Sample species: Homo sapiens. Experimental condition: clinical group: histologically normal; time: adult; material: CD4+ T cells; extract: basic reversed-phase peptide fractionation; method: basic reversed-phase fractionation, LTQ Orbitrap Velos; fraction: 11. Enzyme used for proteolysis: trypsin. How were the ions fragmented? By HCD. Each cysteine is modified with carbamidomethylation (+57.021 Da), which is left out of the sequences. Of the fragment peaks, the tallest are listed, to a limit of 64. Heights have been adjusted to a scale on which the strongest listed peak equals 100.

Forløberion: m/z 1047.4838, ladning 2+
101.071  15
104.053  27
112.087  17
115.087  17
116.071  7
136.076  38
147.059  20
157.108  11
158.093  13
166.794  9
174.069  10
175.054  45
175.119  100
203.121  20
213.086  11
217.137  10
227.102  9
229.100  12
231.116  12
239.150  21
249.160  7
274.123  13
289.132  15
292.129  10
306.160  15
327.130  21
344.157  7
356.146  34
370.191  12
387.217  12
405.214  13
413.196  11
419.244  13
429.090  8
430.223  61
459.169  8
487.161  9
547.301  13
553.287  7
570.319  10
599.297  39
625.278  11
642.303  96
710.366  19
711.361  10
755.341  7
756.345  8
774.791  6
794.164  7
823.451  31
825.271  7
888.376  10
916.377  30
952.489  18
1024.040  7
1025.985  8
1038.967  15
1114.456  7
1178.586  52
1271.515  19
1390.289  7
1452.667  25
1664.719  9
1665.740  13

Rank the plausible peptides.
{"[+43.0058]-MVRPDNCPEELYQLMR": "almost certain, 99%"}

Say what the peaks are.
175.119 y1 +R, 306.160 y2 +M, 419.244 y3 +L, 547.301 y4 +Q, 710.366 y5 +Y, 823.451 y6 +L, 952.489 y7 +E, 1178.586 y9 +PE, 1452.667 y11 +NC, 175.054 b1 +[+43.0058]-M, 274.123 b2 +V, 430.223 b3 +R, 642.303 b5 +PD, 756.345 b6 +N, 916.377 b7 +C, 1271.515 b10 +PEE, 157.108 y1-H2O, 158.093 y1-NH3, 289.132 y2-NH3, 413.196 b3-NH3, 625.278 b5-NH3, 147.059 a1, 888.376 a7, 1038.967 precursor-NH3^2, 213.086 internal-PD, 227.102 internal-PE, 292.129 internal-YQ, 327.130 internal-PDN, 356.146 internal-PEE, 405.214 internal-LYQ, 487.161 internal-PDNC, 101.071 imm. Q, 104.053 imm. M, 112.087 imm. R-NH3, 136.076 imm. Y